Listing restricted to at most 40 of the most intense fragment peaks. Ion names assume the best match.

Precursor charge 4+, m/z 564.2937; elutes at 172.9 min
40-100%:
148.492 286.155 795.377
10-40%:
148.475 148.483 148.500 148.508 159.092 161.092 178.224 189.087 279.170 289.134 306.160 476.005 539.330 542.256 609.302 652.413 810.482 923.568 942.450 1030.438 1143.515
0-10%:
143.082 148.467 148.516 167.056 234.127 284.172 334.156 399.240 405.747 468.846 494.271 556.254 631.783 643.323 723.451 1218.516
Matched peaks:
y2 +HK: 284.172
y5 +AAL: 539.330
y6 +L: 652.413
y7 +A: 723.451
y8 +S: 810.482
y8++: 405.747
y9 +L: 923.568
b2 +ST: 189.087
b11: 1218.516
a2: 161.092
Best hit: STSELVHSEVC[+45.9877]LLSALAALHK
Estimated probability: 90%
Next best: none found
Calculated mass: 2253.1497 Da | Share of listed intensity explained: 21% | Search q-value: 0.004 | Species: Mus musculus | Residues whose order the peaks leave open: S1-T2, S3-C11, A17-L19, H20-K21

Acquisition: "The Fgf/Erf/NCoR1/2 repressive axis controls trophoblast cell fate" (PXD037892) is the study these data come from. Biological source: Mus musculus. Sample conditions: strain: TSGFP trophoblast stem cell line; material: trophoblast stem cells; genotype: Tbl1x-3xFlag overexpression; treatment: PD0325901; dose: 3 µM; extract: anti-FLAG co-immunoprecipitation of nuclear extract, on-bead digest; method: Orbitrap Fusion Lumos. Proteins were cut into peptides with trypsin. Method used for fragmentation: HCD.